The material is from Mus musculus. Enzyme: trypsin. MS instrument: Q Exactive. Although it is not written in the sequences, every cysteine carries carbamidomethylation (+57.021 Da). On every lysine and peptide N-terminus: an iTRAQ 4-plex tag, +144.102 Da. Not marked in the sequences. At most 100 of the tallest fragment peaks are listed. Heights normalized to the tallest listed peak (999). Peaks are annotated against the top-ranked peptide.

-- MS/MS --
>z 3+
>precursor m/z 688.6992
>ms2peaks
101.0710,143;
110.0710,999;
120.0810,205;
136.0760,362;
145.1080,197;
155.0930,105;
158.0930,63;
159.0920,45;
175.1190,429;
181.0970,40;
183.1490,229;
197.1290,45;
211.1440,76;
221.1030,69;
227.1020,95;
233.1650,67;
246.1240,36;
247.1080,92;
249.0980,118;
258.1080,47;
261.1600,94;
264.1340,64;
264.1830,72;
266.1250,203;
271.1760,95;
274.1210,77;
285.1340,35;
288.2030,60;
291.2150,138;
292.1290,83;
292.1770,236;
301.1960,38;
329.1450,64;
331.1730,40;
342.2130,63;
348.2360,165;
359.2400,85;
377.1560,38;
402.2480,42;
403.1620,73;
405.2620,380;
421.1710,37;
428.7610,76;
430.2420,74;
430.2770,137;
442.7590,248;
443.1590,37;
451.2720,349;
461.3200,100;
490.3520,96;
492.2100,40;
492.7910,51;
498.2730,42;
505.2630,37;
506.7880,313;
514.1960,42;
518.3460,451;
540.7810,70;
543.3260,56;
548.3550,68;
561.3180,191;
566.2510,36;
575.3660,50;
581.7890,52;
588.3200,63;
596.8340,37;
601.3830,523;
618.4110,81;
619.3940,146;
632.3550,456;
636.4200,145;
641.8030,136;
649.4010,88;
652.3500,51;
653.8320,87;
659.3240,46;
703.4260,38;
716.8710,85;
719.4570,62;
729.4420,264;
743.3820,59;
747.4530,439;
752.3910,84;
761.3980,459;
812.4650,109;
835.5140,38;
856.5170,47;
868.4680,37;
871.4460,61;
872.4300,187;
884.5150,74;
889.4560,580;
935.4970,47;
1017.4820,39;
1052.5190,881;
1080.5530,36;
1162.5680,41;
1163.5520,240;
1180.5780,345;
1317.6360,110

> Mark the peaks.
101.0710 -> immonium Q, 110.0710 -> immonium H, 120.0810 -> immonium F, 136.0760 -> immonium Y, 145.1080 -> intact tag, 158.0930 -> y1-NH3, 175.1190 -> y1, 258.1080 -> int. QE, 264.1340 -> int. QY-CO, 264.1830 -> a1, 266.1250 -> int. QH, 271.1760 -> y2-NH3, 274.1210 -> int. AMA, 288.2030 -> y2, 292.1290 -> int. QY, 292.1770 -> b1, 329.1450 -> int. QEA, 342.2130 -> y3-NH3, 359.2400 -> y3, 403.1620 -> int. EAMA, 405.2620 -> b2, 421.1710 -> int. YQE, 430.2770 -> y4, 442.7590 -> b6^2, 490.3520 -> a3, 492.2100 -> int. YQEA, 498.2730 -> b7-NH3^2, 506.7880 -> b7^2, 518.3460 -> b3, 561.3180 -> y5, 581.7890 -> y10-H2O^2, 588.3200 -> b8^2, 601.3830 -> b4-H2O, 619.3940 -> b4, 632.3550 -> y6, 652.3500 -> b9^2, 659.3240 -> y11^2, 716.8710 -> b10^2, 719.4570 -> a5, 729.4420 -> b5-H2O, 743.3820 -> y7-H2O, 747.4530 -> b5, 752.3910 -> b11^2, 761.3980 -> y7, 856.5170 -> a6, 871.4460 -> y8-H2O, 872.4300 -> y8-NH3, 884.5150 -> b6, 889.4560 -> y8, 1052.5190 -> y9, 1162.5680 -> y10-H2O, 1163.5520 -> y10-NH3, 1180.5780 -> y10, 1317.6360 -> y11

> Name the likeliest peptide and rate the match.
FLLTQHQYQEAMAALR (prob. 99%)